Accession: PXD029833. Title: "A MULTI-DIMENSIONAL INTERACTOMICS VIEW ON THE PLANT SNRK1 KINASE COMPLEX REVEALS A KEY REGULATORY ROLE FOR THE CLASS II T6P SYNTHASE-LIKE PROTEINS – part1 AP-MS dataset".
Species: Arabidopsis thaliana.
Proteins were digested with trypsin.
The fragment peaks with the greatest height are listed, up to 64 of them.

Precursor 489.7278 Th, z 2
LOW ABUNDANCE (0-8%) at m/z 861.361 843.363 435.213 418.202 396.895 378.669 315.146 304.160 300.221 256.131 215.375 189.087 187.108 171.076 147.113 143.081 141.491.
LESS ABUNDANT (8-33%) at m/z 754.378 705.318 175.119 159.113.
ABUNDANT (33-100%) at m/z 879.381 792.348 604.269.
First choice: VSSTDANER
How sure: secure, 99%
Modifications: none
Chemical formula: C37H63N13O18
Calculated mass: 977.4414 Da
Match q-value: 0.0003
Precursor neutral mass: 977.441 Da
Matched peaks: a2 at 159.113 | int. ST-H2O at 171.076 | y1 at 175.119 | b2 at 187.108 | int. ST at 189.087 | b3-H2O at 256.131 | y2 at 304.160 | y3 at 418.202 | y5 at 604.269 | y6 at 705.318 | y7 at 792.348 | y8-H2O at 861.361 | y8 at 879.381